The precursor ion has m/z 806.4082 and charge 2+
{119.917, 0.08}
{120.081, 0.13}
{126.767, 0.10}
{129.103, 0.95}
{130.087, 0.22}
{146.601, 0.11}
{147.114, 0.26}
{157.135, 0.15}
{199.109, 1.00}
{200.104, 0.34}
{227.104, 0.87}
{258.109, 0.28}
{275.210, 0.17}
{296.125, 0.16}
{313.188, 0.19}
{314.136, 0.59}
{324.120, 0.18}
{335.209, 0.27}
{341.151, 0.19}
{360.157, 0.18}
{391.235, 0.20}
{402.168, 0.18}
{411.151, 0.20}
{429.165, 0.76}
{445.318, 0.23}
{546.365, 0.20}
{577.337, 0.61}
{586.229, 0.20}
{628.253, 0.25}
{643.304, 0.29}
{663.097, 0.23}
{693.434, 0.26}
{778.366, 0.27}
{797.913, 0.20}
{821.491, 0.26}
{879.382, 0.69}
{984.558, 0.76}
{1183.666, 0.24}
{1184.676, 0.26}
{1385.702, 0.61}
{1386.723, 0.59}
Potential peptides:
  PESDAQYQFTGIKK (99%)
Modified residues: none
Formula: C72H110N18O24
Monoisotopic mass: 1610.7940 Da
Precursor mass error: +4.8 ppm
Taxon: Homo sapiens
Neutral mass: 1610.802 Da
Order not shown by the fragments: P1-E2, A5-Q6, G11-I12
Fragment annotation:
120.08  imm. F
129.10  y1-H2O
130.09  y1-NH3
147.11  y1
199.11  a2
200.10  int AQ
227.10  b2
275.21  y2
296.13  b3-H2O
314.14  b3
411.15  b4-H2O
429.17  b4
445.32  y4
546.37  y5
693.43  y6
821.49  y7
984.56  y8
1183.67  y10
1184.68  y10 iso1
1385.70  y12

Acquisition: Sample origin: Homo sapiens. Fragmentation | HCD.